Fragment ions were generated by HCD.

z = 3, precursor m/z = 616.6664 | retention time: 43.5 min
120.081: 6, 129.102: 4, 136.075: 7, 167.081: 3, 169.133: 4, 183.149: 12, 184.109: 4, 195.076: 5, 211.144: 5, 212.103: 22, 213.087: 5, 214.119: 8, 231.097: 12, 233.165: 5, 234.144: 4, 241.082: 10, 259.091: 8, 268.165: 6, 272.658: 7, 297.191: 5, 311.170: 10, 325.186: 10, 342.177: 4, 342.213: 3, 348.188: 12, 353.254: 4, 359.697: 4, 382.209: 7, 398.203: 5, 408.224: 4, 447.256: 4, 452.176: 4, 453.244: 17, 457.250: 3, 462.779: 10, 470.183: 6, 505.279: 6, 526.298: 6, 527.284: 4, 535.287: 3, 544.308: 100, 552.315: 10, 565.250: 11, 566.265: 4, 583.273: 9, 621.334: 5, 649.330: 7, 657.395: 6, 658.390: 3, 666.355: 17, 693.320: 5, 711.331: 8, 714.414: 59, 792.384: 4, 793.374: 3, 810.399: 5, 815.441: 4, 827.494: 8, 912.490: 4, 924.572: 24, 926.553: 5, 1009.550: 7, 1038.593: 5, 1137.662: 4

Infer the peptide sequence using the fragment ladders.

Precursor (3+) at m/z 616.6664: neutral mass 1846.977 Da.

y series, read from the C-terminus, starting from water plus a proton (19.018):
y2 234.144: +215.126 = a gap, perhaps K + S
y3 348.188: +114.044 = N
y4 447.256: +99.068 = V
y5 544.308: +97.052 = P
y6 657.395: +113.087 = L/I
y7 714.414: +57.019 = G
y8 827.494: +113.080 = L/I
y10 1038.593: +211.099 = a gap, perhaps N + P
y11 1137.662: +99.069 = V
Step from the last y ion to MH+: 710.32 = residues left unassigned

b ions in order from the N-terminus, measured from a proton (1.007):
b2 259.091: +258.084 = a gap consistent with E + E
b4 470.183: +211.092 = a gap, perhaps N + P
b5 583.273: +113.090 = L/I
b6 711.331: +128.058 = Q
b7 810.399: +99.068 = V

These singly charged ions give only part of the sequence: (258.084 Da)(211.092 Da)LQV(211.099 Da)LGLPVN(215.126 Da). L = Leu or Ile.

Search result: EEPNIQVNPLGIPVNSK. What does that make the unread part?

EE weighs 258.085, for the gap of 258.084.
PN weighs 211.096, for the gap of 211.092.
NP weighs 211.096, for the gap of 211.099.
SK weighs 215.127, for the gap of 215.126.
Whole peptide: calculated 1846.979 Da, measured 1846.977.

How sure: near certain, 99%
Interpreted peaks: 129.102 y1-H2O, 183.149 internal PL-CO, 184.109 internal PN-CO, 211.144 internal PL, 212.103 internal PN, 214.119 internal VN, 231.097 a2, 234.144 y2, 241.082 b2-H2O, 259.091 b2, 268.165 internal PLG, 272.658 y5 2+, 311.170 internal VNP, 325.186 internal PNI, 342.177 internal QVN, 348.188 y3, 382.209 internal NPLG, 398.203 internal PVNS, 447.256 y4, 452.176 b4-H2O, 453.244 internal PNIQ, 462.779 y9 2+, 470.183 b4, 526.298 y5-H2O, 527.284 y5-NH3, 544.308 y5, 552.315 internal PNIQV, 583.273 b5, 657.395 y6, 666.355 internal PNIQVN, 693.320 b6-H2O, 711.331 b6, 714.414 y7, 792.384 b7-H2O, 793.374 b7-NH3, 810.399 b7, 827.494 y8, 1038.593 y10, 1137.662 y11